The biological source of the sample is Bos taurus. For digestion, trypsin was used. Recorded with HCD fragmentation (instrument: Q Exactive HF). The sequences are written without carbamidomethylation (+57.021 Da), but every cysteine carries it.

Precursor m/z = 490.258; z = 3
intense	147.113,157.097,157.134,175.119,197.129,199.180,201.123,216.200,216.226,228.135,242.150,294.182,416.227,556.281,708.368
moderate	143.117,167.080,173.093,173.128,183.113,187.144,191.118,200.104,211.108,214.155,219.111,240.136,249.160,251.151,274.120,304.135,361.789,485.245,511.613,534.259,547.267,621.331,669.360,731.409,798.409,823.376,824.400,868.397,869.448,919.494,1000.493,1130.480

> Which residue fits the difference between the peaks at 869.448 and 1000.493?
Measured gap 131.045 versus residue mass 131.040: a match to methionine (M).

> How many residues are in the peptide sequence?
13 residues.

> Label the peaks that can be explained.
147.113 is y1; 228.135 is b2; 556.281 is y5; 1000.493 is y9; 869.448 is y8; 621.331 is y11^2; 211.108 is b2-NH3; 485.245 is y4; 798.409 is y7; 669.360 is y6

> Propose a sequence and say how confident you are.
VQLQMAELANSHK
Assignment confidence: firm

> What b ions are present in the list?
b2.

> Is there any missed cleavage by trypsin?
No missed sites.

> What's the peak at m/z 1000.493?
The signal at m/z 1000.493 is annotated y9: the last 9 residues (MAELANSHK), charge 1+.